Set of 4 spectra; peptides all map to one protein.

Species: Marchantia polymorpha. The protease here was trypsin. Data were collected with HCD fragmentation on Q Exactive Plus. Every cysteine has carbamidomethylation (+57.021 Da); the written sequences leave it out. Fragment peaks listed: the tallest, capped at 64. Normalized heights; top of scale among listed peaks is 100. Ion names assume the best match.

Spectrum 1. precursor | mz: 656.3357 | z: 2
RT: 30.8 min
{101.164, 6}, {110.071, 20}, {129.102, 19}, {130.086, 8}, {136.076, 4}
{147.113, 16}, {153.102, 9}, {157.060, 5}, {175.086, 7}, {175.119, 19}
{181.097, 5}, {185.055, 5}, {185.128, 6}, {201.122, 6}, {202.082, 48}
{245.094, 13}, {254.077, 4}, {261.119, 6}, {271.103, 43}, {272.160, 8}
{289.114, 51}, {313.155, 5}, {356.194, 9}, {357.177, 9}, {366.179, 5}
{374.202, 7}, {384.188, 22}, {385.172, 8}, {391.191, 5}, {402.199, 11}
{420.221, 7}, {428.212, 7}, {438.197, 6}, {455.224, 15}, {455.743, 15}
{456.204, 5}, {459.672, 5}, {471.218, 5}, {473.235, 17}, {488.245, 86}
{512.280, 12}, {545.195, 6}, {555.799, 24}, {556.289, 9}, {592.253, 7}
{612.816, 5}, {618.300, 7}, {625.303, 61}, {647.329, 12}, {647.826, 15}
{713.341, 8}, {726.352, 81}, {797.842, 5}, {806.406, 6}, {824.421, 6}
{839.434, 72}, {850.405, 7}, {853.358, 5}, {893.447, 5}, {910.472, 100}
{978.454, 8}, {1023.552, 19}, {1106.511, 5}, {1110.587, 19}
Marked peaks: {"y1": 175.119, "y3": 391.191, "y4": 488.245, "y5": 625.303, "y6": 726.352, "y7": 839.434, "y7 2+": 420.221, "y8": 910.472, "y8 2+": 455.743, "y9": 1023.552, "y9 2+": 512.280, "y10": 1110.587, "y10 2+": 555.799, "y11 2+": 612.816, "b2": 202.082, "b3": 289.114, "b4": 402.199, "b5": 473.235, "b8": 824.421, "y4-NH3": 471.218, "y8-NH3": 893.447, "b2-NH3": 185.055, "b3-H2O": 271.103, "b4-H2O": 384.188, "b4-NH3": 385.172, "b5-H2O": 455.224, "b5-NH3": 456.204, "b8-H2O": 806.406, "a3": 261.119, "a4": 374.202, "p-H2O 2+": 647.329, "p-NH3 2+": 647.826, "internal LA": 185.128, "internal SL": 201.122, "internal SLA": 272.160, "imm H": 110.071}
Suggested sequence: SNSLALTHPSER
Certainty: 0.99

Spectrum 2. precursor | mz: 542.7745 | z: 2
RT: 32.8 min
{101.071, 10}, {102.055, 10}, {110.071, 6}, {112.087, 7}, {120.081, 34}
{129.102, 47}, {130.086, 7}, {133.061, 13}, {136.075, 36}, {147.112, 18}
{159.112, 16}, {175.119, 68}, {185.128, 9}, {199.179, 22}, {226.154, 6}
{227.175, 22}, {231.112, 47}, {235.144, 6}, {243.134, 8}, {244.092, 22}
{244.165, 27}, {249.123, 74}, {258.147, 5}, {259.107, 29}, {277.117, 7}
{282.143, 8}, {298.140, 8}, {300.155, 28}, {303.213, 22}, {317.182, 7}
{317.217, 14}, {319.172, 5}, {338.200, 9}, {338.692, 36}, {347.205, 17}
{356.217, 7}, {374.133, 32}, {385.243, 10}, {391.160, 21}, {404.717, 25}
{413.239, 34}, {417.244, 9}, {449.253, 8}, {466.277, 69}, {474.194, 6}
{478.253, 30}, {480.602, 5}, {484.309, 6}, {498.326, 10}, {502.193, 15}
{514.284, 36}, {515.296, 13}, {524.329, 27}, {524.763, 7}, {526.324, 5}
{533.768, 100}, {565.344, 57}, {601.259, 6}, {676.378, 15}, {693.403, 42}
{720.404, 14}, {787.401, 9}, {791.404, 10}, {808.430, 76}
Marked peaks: {"y1": 175.119, "y2": 303.213, "y3": 466.277, "y4": 565.344, "y5": 693.403, "y5 2+": 347.205, "y6": 808.430, "y6 2+": 404.717, "y7 2+": 478.253, "b2": 277.117, "y3-NH3": 449.253, "y5-NH3": 676.378, "y5-NH3 2+": 338.692, "y6-NH3": 791.404, "b2-H2O": 259.107, "b3-H2O": 374.133, "b4-H2O": 502.193, "b5-H2O": 601.259, "a1": 102.055, "a2": 249.123, "p-H2O 2+": 533.768, "internal DQ": 244.092, "internal FDQ": 391.160, "imm Q": 101.071, "imm R-NH3": 112.087, "imm F": 120.081, "imm Y": 136.075}
Suggested sequence: EFDQVYKR
Certainty: 0.99

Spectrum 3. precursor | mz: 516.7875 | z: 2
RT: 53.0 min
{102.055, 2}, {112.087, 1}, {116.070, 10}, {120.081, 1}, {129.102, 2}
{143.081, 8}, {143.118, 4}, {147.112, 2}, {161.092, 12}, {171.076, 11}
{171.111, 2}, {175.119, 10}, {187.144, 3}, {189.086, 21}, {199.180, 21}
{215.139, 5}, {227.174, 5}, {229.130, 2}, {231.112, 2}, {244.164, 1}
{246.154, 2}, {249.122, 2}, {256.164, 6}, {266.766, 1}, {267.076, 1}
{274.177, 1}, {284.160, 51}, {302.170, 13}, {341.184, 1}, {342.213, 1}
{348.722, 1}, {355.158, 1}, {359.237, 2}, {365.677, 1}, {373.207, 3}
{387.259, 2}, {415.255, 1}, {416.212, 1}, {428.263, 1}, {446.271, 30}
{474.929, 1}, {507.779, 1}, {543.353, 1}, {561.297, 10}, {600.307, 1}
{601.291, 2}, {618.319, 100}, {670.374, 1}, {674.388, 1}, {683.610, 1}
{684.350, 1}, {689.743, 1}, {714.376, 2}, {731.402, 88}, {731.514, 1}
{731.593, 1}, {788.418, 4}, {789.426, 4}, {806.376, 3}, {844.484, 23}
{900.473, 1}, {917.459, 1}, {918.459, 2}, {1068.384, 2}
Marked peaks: {"y1": 175.119, "y2": 246.154, "y3": 359.237, "y4": 446.271, "y5": 561.297, "y6": 618.319, "y7": 731.402, "y8": 844.484, "b2": 189.086, "b3": 302.170, "b4": 415.255, "y2-NH3": 229.130, "y3-NH3": 342.213, "y4-H2O": 428.263, "y6-H2O": 600.307, "y6-NH3": 601.291, "y7-NH3": 714.376, "b2-H2O": 171.076, "b3-H2O": 284.160, "a2": 161.092, "a3": 274.177, "a4": 387.259, "p-H2O 2+": 507.779, "internal IG-CO": 143.118, "internal IG": 171.111, "internal TI-CO": 187.144, "internal II-CO": 199.180, "internal TI": 215.139, "internal II": 227.174, "imm R-NH3": 112.087}
Suggested sequence: STIIGDSLAR
Certainty: 0.99

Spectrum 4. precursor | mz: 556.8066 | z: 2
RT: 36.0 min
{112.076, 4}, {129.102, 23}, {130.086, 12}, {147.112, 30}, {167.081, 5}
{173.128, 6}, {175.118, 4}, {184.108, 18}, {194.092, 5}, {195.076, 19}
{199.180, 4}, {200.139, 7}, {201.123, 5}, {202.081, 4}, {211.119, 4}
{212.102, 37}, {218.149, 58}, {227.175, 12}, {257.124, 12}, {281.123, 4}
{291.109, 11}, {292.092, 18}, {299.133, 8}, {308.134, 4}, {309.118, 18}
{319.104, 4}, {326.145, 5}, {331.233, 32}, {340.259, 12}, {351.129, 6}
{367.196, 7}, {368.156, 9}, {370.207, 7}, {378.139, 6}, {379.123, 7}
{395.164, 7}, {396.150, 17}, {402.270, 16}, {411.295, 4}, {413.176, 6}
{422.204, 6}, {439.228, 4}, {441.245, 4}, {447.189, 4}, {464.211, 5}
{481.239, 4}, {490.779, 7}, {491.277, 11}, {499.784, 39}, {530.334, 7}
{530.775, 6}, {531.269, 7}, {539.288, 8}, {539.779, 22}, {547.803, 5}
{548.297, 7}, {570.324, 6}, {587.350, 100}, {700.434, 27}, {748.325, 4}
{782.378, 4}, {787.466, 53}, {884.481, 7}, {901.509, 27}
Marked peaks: {"y1": 147.112, "y2": 218.149, "y3": 331.233, "y4": 402.270, "y5": 530.334, "y6": 587.350, "y7": 700.434, "y8": 787.466, "y9": 901.509, "y10 2+": 499.784, "b2": 212.102, "b3": 326.145, "b4": 413.176, "b8": 782.378, "y1-H2O": 129.102, "y1-NH3": 130.086, "y2-H2O": 200.139, "y2-NH3": 201.123, "y6-NH3": 570.324, "y9-NH3": 884.481, "y10-H2O 2+": 490.779, "b2-H2O": 194.092, "b2-NH3": 195.076, "b3-H2O": 308.134, "b3-NH3": 309.118, "b4-H2O": 395.164, "b4-NH3": 396.150, "a2": 184.108, "p-H2O 2+": 547.803, "p-NH3 2+": 548.297, "internal NS": 202.081, "internal GQA": 257.124, "internal PNS-H2O": 281.123, "internal PNS": 299.133, "internal IGQA": 370.207}
Suggested sequence: NPNSIGQAIAK
Certainty: 0.99

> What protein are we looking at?
arginine--tRNA ligase (AXG93_3459s1170, A0A176W4C6).

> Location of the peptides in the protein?
NPNSIGQAIAK (160-170), STIIGDSLAR (242-251), EFDQVYKR (347-354), SNSLALTHPSER (589-600).

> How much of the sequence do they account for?
Out of 680 residues, 41; that is 6%.